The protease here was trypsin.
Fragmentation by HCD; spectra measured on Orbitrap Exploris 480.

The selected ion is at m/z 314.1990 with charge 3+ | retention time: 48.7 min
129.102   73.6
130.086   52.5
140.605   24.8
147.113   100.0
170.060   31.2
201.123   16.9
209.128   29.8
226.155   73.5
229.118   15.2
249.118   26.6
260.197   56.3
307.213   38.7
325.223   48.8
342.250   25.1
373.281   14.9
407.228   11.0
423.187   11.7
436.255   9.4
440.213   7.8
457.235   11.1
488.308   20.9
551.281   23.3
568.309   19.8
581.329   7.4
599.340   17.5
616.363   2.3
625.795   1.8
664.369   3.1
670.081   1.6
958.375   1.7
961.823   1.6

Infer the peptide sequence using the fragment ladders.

The precursor at m/z 314.1990, charge 3+, has a neutral mass of 939.575 Da.

Stepping through the y ions from the C-terminus, beginning from water plus a proton (19.018):
y1 147.113: +128.095 = K
y2 260.197: +113.084 = L/I
y3 373.281: +113.084 = L/I
y4 488.308: +115.027 = D
y5 616.363: +128.055 = Q
Gap from the last y ion to MH+: 324.22 = residues not identified by this step

From a start of one proton (1.007), the b ions read from the N-terminal end:
b2 226.155: +225.148 = maybe K + P; order not shown
b3 325.223: +99.068 = V
b5 568.309: +243.086 = maybe D + Q, or E + N, or G + W; order not shown
The last b ion falls 354.26 short of MH+ minus water, which corresponds to residues not identified by this step

That gives [225.148 Da]VQDLLK; these steps do not settle the rest. L = Leu or Ile.

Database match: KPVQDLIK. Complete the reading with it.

225.148 Da is KP, whose residues add up to 225.148.
Its calculated mass is 939.575 Da, and the precursor gives 939.575.

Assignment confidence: almost certain
Assignments: [(147.113, "y1+"), (260.197, "y2+"), (373.281, "y3+"), (488.308, "y4+"), (616.363, "y5+"), (226.155, "b2+"), (325.223, "b3+"), (568.309, "b5+"), (129.102, "y1-H2O+"), (130.086, "y1-NH3+"), (599.340, "y5-NH3+"), (209.128, "b2-NH3+"), (307.213, "b3-H2O+"), (436.255, "b4-NH3+"), (551.281, "b5-NH3+"), (664.369, "b6-NH3+"), (201.123, "int. DL-CO"), (229.118, "int. DL"), (440.213, "int. PVQD")]